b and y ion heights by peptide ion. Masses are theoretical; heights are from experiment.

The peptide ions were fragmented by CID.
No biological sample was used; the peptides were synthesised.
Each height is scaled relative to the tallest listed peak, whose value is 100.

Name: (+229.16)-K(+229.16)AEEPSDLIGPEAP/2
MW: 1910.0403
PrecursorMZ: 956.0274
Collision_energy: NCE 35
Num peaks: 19
413.20 1 y4
470.22 2 y5
587.43 2 b1
608.33 16 b7(2+)
664.88 14 b8(2+)
696.39 2 y7
721.42 30 b9(2+)
749.93 19 b10(2+)
787.51 4 b3
798.46 3 b11(2+)
811.42 1 y8
862.98 44 b12(2+)
898.45 100 y9
916.55 9 b4
995.50 2 y10
1215.66 10 b7
1328.75 6 b8
1441.83 14 b9
1498.85 7 b10

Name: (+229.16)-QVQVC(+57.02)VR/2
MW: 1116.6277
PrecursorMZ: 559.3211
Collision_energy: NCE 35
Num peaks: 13
175.12 23 y1
274.19 11 y2
331.18 4 y5(2+)
358.23 65 b1
434.22 14 y3
457.30 43 b2
533.29 17 y4
585.36 77 b3
661.35 50 y5
684.42 87 b4
760.41 100 y6
844.45 74 b5
943.52 43 b6

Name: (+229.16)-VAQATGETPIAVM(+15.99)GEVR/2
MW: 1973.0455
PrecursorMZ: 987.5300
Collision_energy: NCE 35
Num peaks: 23
329.24 29 b1
400.28 29 b2
460.25 7 y4
528.33 64 b3
599.37 50 b4
607.29 7 y5
700.42 50 b5
706.36 7 y6
757.44 14 b6
777.39 14 y7
886.48 100 b7
890.48 7 y8
1088.58 29 y10
1197.67 29 b10
1217.62 7 y11
1268.70 29 b11
1274.64 29 y12
1367.77 29 b12
1375.69 29 y13
1446.73 21 y14
1574.78 7 y15
1645.82 21 y16
1700.87 7 b15

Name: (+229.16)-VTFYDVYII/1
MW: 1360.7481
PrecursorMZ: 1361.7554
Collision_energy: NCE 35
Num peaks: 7
430.29 2 b2
577.35 6 b3
740.42 9 b4
855.45 81 b5
954.51 58 b6
1117.58 100 b7
1230.66 96 b8

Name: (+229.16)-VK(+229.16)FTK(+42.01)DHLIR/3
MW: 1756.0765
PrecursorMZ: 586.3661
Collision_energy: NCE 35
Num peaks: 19
175.12 3 y1
288.20 1 y2
329.24 5 b1
343.75 5 b2(2+)
417.29 5 b3(2+)
467.81 4 b4(2+)
536.30 1 y8(2+)
538.35 78 y4
552.86 4 b5(2+)
610.38 100 b6(2+)
653.37 3 y5
678.91 30 b7(2+)
714.93 13 y9(2+)
735.45 21 b8(2+)
791.99 23 b9(2+)
823.48 3 y6
924.53 2 y7
1071.59 2 y8
1219.75 1 b6

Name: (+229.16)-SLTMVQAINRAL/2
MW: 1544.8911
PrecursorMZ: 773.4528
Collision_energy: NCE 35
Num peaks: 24
317.20 19 b1
329.21 5 y6(2+)
359.24 5 y3
430.29 18 b2
473.28 14 y4
508.29 5 y9(2+)
531.33 29 b3
558.81 3 y10(2+)
586.37 14 y5
615.36 8 y11(2+)
657.40 26 y6
662.37 49 b4
672.39 100 b10(2+)
707.91 60 b11(2+)
761.44 25 b5
785.46 22 y7
884.53 30 y8
889.50 36 b6
960.54 42 b7
1015.57 31 y9
1073.62 29 b8
1116.62 43 y10
1187.67 8 b9
1229.70 29 y11

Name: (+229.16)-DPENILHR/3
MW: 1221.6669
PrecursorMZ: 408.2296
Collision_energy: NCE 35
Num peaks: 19
156.59 3 y2(2+)
175.12 10 y1
213.13 10 y3(2+)
269.68 9 y4(2+)
312.18 44 y2
326.70 23 y5(2+)
345.20 59 b1
391.22 1 y6(2+)
425.26 100 y3
439.75 86 y7(2+)
442.25 16 b2
524.78 5 b7(2+)
538.35 17 y4
571.29 29 b3
652.39 12 y5
685.34 55 b4
781.43 4 y6
798.42 11 b5
911.50 2 b6